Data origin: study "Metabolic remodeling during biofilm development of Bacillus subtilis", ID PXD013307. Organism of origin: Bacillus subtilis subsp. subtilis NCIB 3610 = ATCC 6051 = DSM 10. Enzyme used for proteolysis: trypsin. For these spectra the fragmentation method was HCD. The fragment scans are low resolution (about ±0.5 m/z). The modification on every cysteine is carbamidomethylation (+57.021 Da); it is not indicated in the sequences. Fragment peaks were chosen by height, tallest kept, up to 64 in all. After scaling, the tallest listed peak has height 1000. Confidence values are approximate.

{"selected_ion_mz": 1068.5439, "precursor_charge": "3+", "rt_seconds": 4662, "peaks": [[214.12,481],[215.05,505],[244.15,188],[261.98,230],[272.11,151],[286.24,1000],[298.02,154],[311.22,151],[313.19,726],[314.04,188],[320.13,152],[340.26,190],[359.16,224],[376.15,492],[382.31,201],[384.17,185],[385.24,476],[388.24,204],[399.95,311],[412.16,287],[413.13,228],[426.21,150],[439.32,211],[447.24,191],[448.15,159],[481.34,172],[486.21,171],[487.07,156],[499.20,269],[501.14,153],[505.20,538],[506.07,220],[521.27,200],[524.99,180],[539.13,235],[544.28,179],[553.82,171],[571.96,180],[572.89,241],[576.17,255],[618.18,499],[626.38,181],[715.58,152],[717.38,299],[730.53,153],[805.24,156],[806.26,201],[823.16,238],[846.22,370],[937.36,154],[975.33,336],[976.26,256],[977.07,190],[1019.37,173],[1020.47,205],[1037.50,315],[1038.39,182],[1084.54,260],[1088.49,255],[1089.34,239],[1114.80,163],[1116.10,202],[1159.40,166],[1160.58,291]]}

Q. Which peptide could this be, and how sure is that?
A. VNVVSPGGILTPAYDELFGDALEEVLENSR, probability 0.99

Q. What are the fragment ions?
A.
y2+: 261.98
y3+: 376.15
y4+: 505.20
y5+: 618.18
y6+: 717.38
y7+: 846.22
y8+: 975.33
y9+: 1088.49
y10+: 1159.40
b2+: 214.12
b3+: 313.19
b4+: 412.16
b5+: 499.20
b11+: 1037.50
b11-NH3+: 1020.47
y6++ or y3-NH3+: 359.16
y4+ isotope: 506.07
y8+ isotope: 976.26
b11+ isotope: 1038.39

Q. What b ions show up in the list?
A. b2, b3, b4, b5 and b11.

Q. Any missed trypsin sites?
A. Zero.

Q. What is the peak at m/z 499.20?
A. That peak, m/z 499.20, is b5+: the first 5 residues (VNVVS), charge 1+.